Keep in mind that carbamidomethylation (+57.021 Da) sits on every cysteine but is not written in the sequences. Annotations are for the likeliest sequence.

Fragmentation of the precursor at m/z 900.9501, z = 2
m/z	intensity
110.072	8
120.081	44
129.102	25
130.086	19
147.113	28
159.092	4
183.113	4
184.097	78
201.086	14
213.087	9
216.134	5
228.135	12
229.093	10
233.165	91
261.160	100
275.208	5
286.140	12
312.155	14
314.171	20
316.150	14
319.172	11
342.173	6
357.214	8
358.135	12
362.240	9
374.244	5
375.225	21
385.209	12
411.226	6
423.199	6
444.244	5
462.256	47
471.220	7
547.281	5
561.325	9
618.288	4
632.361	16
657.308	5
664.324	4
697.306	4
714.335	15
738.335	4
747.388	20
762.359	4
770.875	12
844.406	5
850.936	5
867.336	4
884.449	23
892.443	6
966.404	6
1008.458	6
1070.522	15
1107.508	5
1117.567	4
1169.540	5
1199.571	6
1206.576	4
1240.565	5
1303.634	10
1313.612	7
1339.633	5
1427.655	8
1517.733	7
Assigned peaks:
y1+ +K	147.113
y2+ +K(succ)	375.225
y3+ +S	462.256
y4+ +V	561.325
y5+ +A	632.361
y6+ +D	747.388
y7+ +H	884.449
y8+ +W	1070.522
y9+ +E	1199.571
y10+ +N	1313.612
y10++	657.308
y11+ +N	1427.655
y11++	714.335
y12++ +I	770.875
y13++ +F	844.406
b2+ +LF	261.160
b3+ +I	374.244
b9+	1169.540
b10+ +A	1240.565
b11+ +V	1339.633
y1-H2O+	129.102
y1-NH3+	130.086
y2-H2O+	357.214
y3-H2O+	444.244
y12-NH3++	762.359
a2+	233.165
precursor-NH3++	892.443
int IN	228.135
int NN	229.093
int DAV	286.140
int SK(succ)	316.150
int NNE	358.135
int HDAV	423.199
int INNE	471.220
imm. H	110.072
imm. F	120.081
imm. W	159.092
Possible identities:
  LFINNEWHDAVSK(succ)K (0.99)
Explained intensity: 71%; Backbone bonds with an ion: 13 of 13; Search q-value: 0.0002; Protein: Aldehyde dehydrogenase X, mitochondrial (Aldh1b1, Q9CZS1); Protein positions: 41-54; Taxon: Mus musculus; Precursor neutral mass: 1799.886 Da; Order not shown by the fragments: none

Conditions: The biological material was derived from Mus musculus. The study asks how lysine succinylation of brain proteins changes after intracerebral hemorrhage in mice. Hemorrhage was induced by collagenase injection into the left striatum, with saline-injected sham controls. Brain tissue was taken 3 days later for label-free quantitative succinylproteomics, with three biological replicates per group. Experimental condition: strain: C57BL/6; material: brain tissue; treatment: sham (saline injection); time: 3 days after surgery; extract: succinyllysine-enriched peptides. Peptides were produced with trypsin as the protease. Acquisition details: instrument Q Exactive HF, fragmentation HCD.